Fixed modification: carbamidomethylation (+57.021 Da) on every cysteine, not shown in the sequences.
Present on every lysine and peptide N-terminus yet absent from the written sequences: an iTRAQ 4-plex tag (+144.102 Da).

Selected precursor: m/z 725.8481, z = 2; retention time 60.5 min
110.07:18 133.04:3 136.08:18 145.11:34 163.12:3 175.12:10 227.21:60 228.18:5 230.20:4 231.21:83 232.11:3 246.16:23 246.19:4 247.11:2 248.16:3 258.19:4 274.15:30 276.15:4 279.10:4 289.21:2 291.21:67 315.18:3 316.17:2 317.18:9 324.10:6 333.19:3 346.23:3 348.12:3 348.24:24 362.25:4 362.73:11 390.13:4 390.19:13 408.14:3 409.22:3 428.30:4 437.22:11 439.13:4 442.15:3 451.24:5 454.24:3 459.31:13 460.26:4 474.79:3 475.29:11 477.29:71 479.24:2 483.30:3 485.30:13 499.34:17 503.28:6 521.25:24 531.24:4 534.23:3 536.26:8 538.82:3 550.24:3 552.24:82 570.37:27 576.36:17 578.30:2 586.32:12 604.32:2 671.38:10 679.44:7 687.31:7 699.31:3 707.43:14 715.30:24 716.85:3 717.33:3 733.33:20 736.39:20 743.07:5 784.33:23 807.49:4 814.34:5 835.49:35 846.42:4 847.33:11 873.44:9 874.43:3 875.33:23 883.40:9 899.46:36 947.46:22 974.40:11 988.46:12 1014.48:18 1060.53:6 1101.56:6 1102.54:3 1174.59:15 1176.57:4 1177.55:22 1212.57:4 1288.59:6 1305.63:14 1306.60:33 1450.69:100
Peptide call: EYDYCVWK
ID confidence: high, 99%
Modifications: only the fixed ones
Chemical formula: C62[13C]6H95N13[15N]2O18S
Theoretical neutral mass: 1449.6842 Da
Precursor mass error: -1.8 ppm
Precursor neutral mass: 1449.682 Da
Order not fixed by the main ion series: none
Matched peaks: parent 1450.69 | b3 552.24 | y2 477.29 | y1 291.21 | y5 899.46 | tag ion 145.11 | b1 274.15 | b4 715.30 | a1 246.16 | b5 875.33 | y7 1177.55 | y4 736.39 | y6 1014.48 | Y immonium 136.08 | y3 576.36 | b2 437.22 | b6 974.40 | a4 687.31 | internal DYC 439.13 | b3-H2O 534.23 | C(cam) immonium 133.04 | a2 409.22

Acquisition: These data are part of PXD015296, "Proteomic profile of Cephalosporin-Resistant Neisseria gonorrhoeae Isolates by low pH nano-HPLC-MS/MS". Organism of origin: Neisseria gonorrhoeae. The proteins had been digested by trypsin. Acquired on Q Exactive.